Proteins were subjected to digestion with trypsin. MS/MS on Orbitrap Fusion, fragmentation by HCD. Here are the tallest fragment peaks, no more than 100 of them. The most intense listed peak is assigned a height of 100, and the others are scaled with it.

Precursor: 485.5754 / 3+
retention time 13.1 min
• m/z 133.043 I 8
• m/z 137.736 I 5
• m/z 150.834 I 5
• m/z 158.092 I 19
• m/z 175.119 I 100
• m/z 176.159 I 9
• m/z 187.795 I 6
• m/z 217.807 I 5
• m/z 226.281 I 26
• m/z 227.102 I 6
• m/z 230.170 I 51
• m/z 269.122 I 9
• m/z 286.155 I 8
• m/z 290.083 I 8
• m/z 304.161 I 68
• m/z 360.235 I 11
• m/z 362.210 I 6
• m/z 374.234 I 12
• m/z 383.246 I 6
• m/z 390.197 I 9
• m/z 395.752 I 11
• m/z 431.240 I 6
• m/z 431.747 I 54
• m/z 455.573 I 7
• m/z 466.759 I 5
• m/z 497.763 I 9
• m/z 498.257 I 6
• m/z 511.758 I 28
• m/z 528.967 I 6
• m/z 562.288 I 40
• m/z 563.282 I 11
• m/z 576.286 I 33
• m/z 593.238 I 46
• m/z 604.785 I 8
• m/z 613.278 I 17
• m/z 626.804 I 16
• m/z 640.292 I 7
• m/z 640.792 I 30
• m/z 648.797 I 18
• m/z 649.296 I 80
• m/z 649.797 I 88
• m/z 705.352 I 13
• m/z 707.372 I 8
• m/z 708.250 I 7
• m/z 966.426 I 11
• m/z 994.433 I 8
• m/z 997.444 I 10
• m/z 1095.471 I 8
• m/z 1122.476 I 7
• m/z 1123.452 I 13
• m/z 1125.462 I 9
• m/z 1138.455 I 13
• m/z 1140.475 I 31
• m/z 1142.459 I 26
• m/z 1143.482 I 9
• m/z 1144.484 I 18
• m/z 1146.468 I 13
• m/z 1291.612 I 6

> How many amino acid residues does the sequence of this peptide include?
Residue count: 7.

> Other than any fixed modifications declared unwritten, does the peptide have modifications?
Yes, specifically a TMT 6/10/11-plex tag on the N-terminus, carbamidomethylation on C1, a TMT 6/10/11-plex tag on K2 and carbamidomethylation on C4.

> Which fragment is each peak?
{"175.119": "y1", "304.161": "y2", "593.238": "y4", "708.250": "y5", "390.197": "b1", "374.234": "b2++", "431.747": "b3++", "511.758": "b4++", "576.286": "b5++", "640.792": "b6++", "158.092": "y1-NH3", "286.155": "y2-H2O", "362.210": "a1", "133.043": "imm C(cam)", "230.170": "whole tag"}

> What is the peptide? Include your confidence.
* [TMT6plex]-C[Carbamidomethyl]K[TMT6plex]DC[Carbamidomethyl]EER (0.99)

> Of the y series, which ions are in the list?
y1, y2, y4 and y5.

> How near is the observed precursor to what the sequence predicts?
With a calculated m/z of 485.5759, the error comes to -1.1 ppm.

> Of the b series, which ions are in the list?
b1, b2, b3, b4, b5 and b6.